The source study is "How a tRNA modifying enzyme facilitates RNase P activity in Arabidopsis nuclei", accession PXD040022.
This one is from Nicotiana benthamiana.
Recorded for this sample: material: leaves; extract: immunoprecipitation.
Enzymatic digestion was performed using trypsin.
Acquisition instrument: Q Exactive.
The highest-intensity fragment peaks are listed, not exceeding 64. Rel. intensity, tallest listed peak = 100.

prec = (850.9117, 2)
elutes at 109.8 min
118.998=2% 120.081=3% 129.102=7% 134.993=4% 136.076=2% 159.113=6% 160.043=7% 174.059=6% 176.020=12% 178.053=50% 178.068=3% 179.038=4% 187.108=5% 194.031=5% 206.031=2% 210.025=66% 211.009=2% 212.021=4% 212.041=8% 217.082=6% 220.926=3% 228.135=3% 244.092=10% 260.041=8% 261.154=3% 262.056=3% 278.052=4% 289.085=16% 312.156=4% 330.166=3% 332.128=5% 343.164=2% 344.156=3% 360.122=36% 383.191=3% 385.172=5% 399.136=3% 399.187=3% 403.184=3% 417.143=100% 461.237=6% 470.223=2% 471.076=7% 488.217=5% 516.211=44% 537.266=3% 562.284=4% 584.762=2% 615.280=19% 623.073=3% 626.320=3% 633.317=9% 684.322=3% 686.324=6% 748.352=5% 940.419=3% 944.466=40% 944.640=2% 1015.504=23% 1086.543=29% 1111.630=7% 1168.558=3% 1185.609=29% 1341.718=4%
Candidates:
1) [Acetyl]-MDAGVVAAPVDATAENK - 99%
Modifications: acetylation on the N-terminus | Chemical formula: C71H117N19O27S | Calculated mass: 1699.8087 Da | Matched intensity: 61% | Bonds covered: 13 of 16 | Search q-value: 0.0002 | Residues the ladder does not order: P9-V10, A14-E15, N16-K17
Peak assignments: 261.154 y2 | 461.237 y4 | 562.284 y5 | 633.317 y6 | 748.352 y7 | 944.466 y9 | 1015.504 y10 | 1086.543 y11 | 1185.609 y12 | 174.059 b1 | 289.085 b2 | 360.122 b3 | 417.143 b4 | 516.211 b5 | 615.280 b6 | 686.324 b7 | 129.102 y1-H2O | 399.136 b4-H2O | 332.128 a3 | 488.217 a5 | 228.135 internal-AGV | 244.092 internal-EN | 312.156 internal-PVD | 383.191 internal-APVD